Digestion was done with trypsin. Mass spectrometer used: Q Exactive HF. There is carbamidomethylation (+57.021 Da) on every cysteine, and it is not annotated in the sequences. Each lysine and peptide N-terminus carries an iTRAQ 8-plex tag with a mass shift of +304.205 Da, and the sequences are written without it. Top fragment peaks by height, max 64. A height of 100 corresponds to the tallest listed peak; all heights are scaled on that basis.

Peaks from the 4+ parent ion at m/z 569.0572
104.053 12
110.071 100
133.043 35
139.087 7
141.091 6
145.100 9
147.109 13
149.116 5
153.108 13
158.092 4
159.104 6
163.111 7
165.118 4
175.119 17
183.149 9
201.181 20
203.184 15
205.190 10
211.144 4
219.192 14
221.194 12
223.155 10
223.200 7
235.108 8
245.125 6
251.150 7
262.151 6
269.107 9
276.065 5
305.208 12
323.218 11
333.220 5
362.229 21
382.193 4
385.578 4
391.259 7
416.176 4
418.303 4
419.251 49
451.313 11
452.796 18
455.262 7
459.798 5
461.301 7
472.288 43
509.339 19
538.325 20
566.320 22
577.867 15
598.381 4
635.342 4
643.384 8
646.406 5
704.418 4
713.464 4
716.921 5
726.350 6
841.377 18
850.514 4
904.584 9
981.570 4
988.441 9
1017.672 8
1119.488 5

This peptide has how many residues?
It contains 14 residues.

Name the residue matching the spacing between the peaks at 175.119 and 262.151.
It works out to 87.032, which fits serine (S) (residue mass 87.032).

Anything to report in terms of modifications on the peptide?
Yep: deamidation on N5.

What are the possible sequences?
GGFCN[+0.9840]FMHLKPISR (prob. 99%)

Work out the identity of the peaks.
y1 = 175.119; y2 = 262.151; y4 = 472.288; y5 = 904.584; y5^2 = 452.796; y6 = 1017.672; y6^2 = 509.339; y7^2 = 577.867; y7^3 = 385.578; y8^2 = 643.384; y9^2 = 716.921; b1 = 362.229; b2 = 419.251; b3 = 566.320; b4 = 726.350; b5 = 841.377; b6 = 988.441; b7 = 1119.488; y1-17 = 158.092; y2-17 = 245.125; y4-17 = 455.262; a2 = 391.259; a3 = 538.325; int PI-28 = 183.149; int PI = 211.144; int HL-28 = 223.155; int HL = 251.150; int MH = 269.107; int CN[+0.9840] = 276.065; int FMH = 416.176; imm(M) = 104.053; imm(H) = 110.071; imm(C(cam)) = 133.043

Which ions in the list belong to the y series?
y1, y2, y4, y5, y6, y7, y8 and y9.